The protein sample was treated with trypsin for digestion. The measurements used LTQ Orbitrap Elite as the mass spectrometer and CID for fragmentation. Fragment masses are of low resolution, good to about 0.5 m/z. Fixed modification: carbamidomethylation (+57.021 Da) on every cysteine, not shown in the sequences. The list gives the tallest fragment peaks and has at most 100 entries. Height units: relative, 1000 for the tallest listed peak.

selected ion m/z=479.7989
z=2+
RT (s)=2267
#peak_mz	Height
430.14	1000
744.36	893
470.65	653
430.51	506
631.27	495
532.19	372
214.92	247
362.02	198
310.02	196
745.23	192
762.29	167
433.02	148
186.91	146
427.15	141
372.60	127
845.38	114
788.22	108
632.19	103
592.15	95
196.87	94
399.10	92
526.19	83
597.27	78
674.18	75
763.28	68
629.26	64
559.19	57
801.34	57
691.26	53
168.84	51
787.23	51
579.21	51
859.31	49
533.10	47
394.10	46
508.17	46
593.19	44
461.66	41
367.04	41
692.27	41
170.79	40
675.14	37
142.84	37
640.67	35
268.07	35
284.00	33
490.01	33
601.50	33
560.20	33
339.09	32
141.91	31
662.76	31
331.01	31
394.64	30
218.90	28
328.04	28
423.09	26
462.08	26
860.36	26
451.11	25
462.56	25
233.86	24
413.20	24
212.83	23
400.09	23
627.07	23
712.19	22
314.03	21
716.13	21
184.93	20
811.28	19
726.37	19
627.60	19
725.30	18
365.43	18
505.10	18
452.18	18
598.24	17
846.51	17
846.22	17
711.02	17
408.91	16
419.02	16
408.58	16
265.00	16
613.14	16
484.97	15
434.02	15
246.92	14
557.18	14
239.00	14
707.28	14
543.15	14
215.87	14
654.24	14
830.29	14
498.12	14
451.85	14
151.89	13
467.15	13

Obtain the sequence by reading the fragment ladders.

Precursor record: m/z 479.7989 | charge 2+ | neutral mass 957.583 Da.

y ladder from the C-terminus, baseline water + proton = 19.018:
y? 362.02: +343.00 = residues not identified by this step
y? 433.02: +71.00 = A
y? 532.19: +99.17 = V
y? 631.27: +99.08 = V
y? 744.36: +113.09 = L/I
y? 845.38: +101.02 = T
Step from the last y ion to MH+: 113.21 = L/I

b ladder as read from the N-terminus, with a proton (1.007) as the base:
b2 214.92: +213.91 = a gap that could be D + V, or L/I + T
b3 328.04: +113.12 = L/I
b4 427.15: +99.11 = V
b5 526.19: +99.04 = V
b6 597.27: +71.08 = A
From the last b ion to the whole peptide (MH+, less water): 343.31 = residues not identified by this step

Sequence with mass gaps: LTLVVA{343.00}. L is written for L/I.

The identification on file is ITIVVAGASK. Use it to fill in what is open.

GASK weighs 343.186, for the gap of 343.00.
Whole peptide: calculated 957.586 Da, measured 957.583.

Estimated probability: 99%
Marked peaks:
  186.91 a2
  196.87 b2-H2O
  214.92 b2
  310.02 b3-H2O
  328.04 b3
  362.02 y4
  372.60 y8 2+
  399.10 a4
  427.15 b4
  433.02 y5
  434.02 y5 M+1
  470.65 prec-H2O 2+
  508.17 b5-H2O
  526.19 b5
  532.19 y6
  533.10 y6 M+1
  579.21 b6-H2O
  597.27 b6
  598.24 b6 M+1
  631.27 y7
  632.19 y7 M+1
  744.36 y8
  745.23 y8 M+1
  845.38 y9
  846.22 y9 M+1